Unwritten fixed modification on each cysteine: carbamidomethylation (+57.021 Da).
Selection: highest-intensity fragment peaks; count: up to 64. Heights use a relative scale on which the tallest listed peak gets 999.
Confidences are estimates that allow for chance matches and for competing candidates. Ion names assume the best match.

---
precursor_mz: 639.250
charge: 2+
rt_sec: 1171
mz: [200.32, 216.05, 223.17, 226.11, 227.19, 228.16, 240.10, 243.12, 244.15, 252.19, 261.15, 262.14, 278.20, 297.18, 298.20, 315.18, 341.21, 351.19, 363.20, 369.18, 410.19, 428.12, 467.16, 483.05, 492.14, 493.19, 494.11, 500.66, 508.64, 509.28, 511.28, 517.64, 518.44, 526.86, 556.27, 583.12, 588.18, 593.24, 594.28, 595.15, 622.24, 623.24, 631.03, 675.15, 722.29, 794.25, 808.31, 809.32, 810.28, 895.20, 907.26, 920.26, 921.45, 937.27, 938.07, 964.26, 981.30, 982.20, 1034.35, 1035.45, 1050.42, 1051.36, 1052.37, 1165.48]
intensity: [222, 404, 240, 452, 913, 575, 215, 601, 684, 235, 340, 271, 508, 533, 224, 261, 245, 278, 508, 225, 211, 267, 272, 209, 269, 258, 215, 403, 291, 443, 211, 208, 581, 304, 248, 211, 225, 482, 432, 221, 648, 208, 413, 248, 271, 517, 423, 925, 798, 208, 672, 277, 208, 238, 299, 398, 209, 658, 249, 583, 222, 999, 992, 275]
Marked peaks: 297.18 = y2+, 981.30 = b9+
Call: DESRGEYGSYD
Conf.: 0.60
Close rivals: -
Neutral mass: 1276.485 Da

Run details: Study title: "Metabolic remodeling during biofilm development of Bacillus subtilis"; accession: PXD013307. Source organism: Bacillus subtilis subsp. subtilis NCIB 3610 = ATCC 6051 = DSM 10. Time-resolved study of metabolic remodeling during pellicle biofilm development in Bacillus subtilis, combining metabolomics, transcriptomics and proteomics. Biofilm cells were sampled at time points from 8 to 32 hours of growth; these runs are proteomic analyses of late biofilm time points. Sample conditions: strain: NCIB 3610; material: pellicle biofilm cells; time: 28 h. Digestion of the proteins employed trypsin. Fragmentation was carried out by HCD. MS2 resolution: low (0.5 m/z tolerance).